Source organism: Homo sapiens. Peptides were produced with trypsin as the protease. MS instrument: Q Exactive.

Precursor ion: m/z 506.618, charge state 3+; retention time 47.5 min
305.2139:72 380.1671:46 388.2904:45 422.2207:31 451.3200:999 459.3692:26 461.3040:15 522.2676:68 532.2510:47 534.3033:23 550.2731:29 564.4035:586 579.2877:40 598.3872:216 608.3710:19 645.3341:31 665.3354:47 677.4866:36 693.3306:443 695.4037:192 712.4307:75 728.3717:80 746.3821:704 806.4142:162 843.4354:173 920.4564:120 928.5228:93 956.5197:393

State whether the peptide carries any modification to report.
Yes, the peptide bears acetylation on the N-terminus and a TMTpro tag on K11.

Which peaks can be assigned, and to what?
{"305.2139": "whole tag", "380.1671": "internal HAGN", "451.3200": "y(1)+", "522.2676": "b(5)+", "579.2877": "b(6)+", "598.3872": "y(2)+", "665.3354": "a(7)+", "693.3306": "b(7)+", "695.4037": "y(3)-NH3+", "712.4307": "y(3)+", "806.4142": "b(8)+", "920.4564": "b(9)+"}

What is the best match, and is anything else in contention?
(+42.01)-TAVHAGNINFK(+304.21) - 0.99

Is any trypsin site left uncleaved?
Count: 0.

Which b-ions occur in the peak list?
b5, b6, b7, b8 and b9.